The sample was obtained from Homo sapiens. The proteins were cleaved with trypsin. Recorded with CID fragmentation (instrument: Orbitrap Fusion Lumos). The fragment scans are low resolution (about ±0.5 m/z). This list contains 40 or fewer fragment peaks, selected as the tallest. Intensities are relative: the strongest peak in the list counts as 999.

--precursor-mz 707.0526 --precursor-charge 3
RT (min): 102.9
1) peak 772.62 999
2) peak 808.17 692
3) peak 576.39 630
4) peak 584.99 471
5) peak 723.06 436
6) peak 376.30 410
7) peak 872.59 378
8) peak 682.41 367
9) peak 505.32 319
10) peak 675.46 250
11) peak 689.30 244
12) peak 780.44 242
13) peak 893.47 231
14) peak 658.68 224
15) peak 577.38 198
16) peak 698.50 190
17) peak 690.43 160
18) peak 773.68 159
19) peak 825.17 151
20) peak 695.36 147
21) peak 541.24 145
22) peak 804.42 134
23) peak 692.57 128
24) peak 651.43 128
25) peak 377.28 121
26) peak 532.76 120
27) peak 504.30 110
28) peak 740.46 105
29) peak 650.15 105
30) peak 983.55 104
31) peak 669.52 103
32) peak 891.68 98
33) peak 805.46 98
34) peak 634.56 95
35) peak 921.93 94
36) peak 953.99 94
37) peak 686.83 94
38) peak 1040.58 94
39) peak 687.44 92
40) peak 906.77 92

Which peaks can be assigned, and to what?
- 376.30: y1
- 377.28: y1 13C
- 505.32: y2
- 541.24: b3
- 576.39: y3
- 577.38: y3 13C
- 584.99: b9++
- 658.68: b10++
- 675.46: y4
- 682.41: y10++
- 723.06: b11++
- 772.62: b12++
- 804.42: y5
- 808.17: b13++
- 872.59: b14++
- 983.55: b7

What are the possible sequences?
[+229.1629]-DPVTNLNNAFEVAEK[+229.1629] [0.99]

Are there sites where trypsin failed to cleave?
None present.

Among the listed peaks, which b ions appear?
b3, b7, b9, b10, b11, b12, b13 and b14.